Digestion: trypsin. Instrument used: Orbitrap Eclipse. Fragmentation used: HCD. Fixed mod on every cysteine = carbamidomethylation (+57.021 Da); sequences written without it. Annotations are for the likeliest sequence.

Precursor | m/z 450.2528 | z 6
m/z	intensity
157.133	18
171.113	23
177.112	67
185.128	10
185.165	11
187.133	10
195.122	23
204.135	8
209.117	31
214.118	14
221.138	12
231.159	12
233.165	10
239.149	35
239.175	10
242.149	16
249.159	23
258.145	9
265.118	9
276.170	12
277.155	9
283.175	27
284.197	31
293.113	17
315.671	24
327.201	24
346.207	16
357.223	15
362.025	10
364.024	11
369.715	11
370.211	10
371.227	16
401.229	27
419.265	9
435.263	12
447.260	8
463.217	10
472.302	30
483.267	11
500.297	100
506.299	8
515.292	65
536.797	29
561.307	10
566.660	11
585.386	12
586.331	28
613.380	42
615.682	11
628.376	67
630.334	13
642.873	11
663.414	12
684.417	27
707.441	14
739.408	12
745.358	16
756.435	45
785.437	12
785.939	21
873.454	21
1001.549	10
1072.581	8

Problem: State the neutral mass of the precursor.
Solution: By the relation M = (m/z − 1.00728) × 6, M is 2695.473 Da.

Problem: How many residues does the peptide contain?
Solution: Its length is 23 residues.

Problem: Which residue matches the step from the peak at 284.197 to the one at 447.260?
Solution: The gap comes to 163.063. The residue that fits is tyrosine (Y), residue mass 163.063.

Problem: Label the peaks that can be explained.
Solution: y3 346.207, y4 483.267, y5 630.334, y5++ 315.671, y6 745.358, y7 873.454, y8 1001.549, y9 1072.581, y9++ 536.797, y10++ 586.331, y11++ 642.873, y14++ 785.437, y15+++ 566.660, y16+++ 615.682, b2 171.113, b3 284.197, b4 447.260, y2-NH3 258.145, a4 419.265, y14++ 13C 785.939

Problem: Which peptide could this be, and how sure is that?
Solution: VAIYEYLFKEGVIVAKKDFHAQK
Confidence in the match: confident
Also possible: none close

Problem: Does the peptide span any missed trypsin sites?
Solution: Number missed: 3, directly after K9, K16 and K17.